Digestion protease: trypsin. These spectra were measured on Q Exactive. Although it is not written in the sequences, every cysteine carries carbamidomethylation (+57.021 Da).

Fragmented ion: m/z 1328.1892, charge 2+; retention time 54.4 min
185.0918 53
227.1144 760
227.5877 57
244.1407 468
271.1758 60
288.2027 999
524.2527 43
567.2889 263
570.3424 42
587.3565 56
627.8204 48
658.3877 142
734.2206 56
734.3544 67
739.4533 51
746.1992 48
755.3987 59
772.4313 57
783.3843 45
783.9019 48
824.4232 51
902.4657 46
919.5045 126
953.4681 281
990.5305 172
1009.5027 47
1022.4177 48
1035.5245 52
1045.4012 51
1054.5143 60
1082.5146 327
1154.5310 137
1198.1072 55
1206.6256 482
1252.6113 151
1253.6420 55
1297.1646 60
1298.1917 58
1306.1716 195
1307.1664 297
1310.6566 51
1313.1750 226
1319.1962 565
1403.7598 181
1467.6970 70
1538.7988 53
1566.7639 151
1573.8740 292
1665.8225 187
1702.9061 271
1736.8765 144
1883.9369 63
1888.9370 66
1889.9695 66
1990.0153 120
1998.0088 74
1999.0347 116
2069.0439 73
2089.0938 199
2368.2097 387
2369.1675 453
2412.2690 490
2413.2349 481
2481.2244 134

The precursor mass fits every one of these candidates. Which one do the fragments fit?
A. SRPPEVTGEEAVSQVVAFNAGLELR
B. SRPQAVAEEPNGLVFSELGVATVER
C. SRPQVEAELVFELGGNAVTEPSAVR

Answer: A, SRPPEVTGEEAVSQVVAFNAGLELR. Counting the matched b and y ions gives 30 for A, 4 for B and 5 for C.

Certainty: very high
Fragment assignments: 227.1144 -> b2-NH3, 244.1407 -> b2, 271.1758 -> y2-NH3, 288.2027 -> y2, 567.2889 -> b5, 587.3565 -> y5, 658.3877 -> y6, 734.3544 -> b14++, 755.3987 -> y7-NH3, 772.4313 -> y7, 783.9019 -> b15++, 824.4232 -> b8, 902.4657 -> y8-NH3, 919.5045 -> y8, 953.4681 -> b9, 990.5305 -> y9, 1054.5143 -> b21-H2O++, 1082.5146 -> b10, 1198.1072 -> y23-NH3++, 1206.6256 -> y23++, 1252.6113 -> b12, 1319.1962 -> p-H2O++, 1403.7598 -> y13, 1467.6970 -> b14, 1566.7639 -> b15, 1573.8740 -> y15, 1665.8225 -> b16, 1702.9061 -> y16, 1736.8765 -> b17, 1883.9369 -> b18, 1990.0153 -> y19, 1998.0088 -> b19, 2069.0439 -> b20, 2089.0938 -> y20, 2368.2097 -> b23, 2412.2690 -> y23, 2481.2244 -> b24